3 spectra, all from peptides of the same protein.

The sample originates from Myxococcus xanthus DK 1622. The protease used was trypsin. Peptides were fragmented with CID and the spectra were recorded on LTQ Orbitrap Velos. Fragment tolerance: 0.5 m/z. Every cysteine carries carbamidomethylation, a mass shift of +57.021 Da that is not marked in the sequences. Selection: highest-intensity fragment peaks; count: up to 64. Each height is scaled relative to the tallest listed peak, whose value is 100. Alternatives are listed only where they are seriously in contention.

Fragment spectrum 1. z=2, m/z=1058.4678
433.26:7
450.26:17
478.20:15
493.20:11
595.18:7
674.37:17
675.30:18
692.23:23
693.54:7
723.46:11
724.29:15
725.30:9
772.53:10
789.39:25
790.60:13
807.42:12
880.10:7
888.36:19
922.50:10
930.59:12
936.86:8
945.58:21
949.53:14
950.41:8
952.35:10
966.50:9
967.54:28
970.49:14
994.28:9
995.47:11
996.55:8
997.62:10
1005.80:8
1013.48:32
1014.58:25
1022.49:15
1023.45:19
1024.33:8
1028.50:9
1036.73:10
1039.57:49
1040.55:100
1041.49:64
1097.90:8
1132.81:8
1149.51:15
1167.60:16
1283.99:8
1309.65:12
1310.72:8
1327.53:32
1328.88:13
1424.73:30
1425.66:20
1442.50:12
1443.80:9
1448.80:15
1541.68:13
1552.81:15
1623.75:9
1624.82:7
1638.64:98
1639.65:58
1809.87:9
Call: LLNHPVDCSICDQAGECK
Est. probability: 0.99
Annotated peaks: 493.20: y4 | 692.23: y6 | 807.42: y7 | 967.54: y8 | 1167.60: y10 | 1327.53: y11 | 1442.50: y12 | 1541.68: y13 | 1638.64: y14 | 888.36: y15++ | 945.58: y16++ | 478.20: b4 | 674.37: b6 | 789.39: b7 | 949.53: b8 | 1036.73: b9 | 1149.51: b10 | 1309.65: b11 | 1424.73: b12 | 1552.81: b13 | 1623.75: b14 | 1809.87: b16 | 675.30: y6-NH3 | 772.53: b7-NH3 | 450.26: a4 | 950.41: b8 isotope | 1310.72: b11 isotope | 1425.66: b12 isotope | 1624.82: b14 isotope | 1639.65: y14 isotope

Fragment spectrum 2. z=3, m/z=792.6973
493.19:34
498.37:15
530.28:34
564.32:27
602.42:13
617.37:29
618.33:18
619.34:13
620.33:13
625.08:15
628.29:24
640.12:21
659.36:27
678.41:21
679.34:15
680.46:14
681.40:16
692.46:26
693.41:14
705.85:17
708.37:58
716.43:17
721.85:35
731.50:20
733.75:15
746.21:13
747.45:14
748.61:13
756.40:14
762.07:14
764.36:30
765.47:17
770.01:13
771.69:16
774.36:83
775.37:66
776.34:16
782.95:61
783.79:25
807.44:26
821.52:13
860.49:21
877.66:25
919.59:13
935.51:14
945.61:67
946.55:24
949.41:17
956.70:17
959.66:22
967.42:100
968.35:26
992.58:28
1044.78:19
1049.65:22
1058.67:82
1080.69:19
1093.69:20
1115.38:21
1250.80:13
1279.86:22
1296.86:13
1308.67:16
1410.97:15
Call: FLLLNHPVDCSICDQAGECK
Est. probability: 0.99
Annotated peaks: 493.19: y4 | 564.32: y5 | 692.46: y6 | 807.44: y7 | 967.42: y8 | 721.85: y12++ | 771.69: y13++ | 945.61: y16++ | 1058.67: y18++ | 1049.65: b9 | 949.41: y8-H2O | 1115.38: y19++ or b19++ | 693.41: y6 isotope | 968.35: y8 isotope

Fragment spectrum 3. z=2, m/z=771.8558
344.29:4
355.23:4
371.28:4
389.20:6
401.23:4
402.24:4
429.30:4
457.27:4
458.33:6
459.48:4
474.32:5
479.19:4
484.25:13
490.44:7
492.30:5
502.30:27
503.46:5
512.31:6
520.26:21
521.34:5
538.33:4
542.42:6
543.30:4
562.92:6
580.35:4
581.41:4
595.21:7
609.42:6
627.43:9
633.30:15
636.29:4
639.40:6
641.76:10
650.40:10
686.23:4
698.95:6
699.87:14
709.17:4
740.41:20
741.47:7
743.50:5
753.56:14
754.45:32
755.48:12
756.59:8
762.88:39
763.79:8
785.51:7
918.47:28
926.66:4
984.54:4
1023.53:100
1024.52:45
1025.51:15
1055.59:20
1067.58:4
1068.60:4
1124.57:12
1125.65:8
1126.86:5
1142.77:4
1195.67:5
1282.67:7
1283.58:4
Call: FLSATPSVCTGCSR
Est. probability: 0.99
Annotated peaks: 479.19: y4 | 580.35: y5 | 740.41: y6 | 1023.53: y9 | 512.31: y9++ | 1124.57: y10 | 562.92: y10++ | 1195.67: y11 | 1282.67: y12 | 641.76: y12++ | 520.26: b5 | 401.23: b4-H2O | 502.30: b5-H2O | 785.51: b8-H2O | 492.30: a5 | 762.88: precursor-H2O++ | 503.46: b5-H2O isotope | 521.34: b5 isotope | 741.47: y6 isotope | 1024.52: y9 isotope | 1125.65: y10 isotope | 1283.58: y12 isotope

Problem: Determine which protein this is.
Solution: NADH dehydrogenase I, G subunit (MXAN_2728, Q1D8S8).

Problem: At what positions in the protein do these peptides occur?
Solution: FLLLNHPVDCSICDQAGECK (78-97), LLNHPVDCSICDQAGECK (80-97), FLSATPSVCTGCSR (204-217).

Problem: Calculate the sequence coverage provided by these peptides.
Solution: Sequence coverage: 34/541 residues, 6%.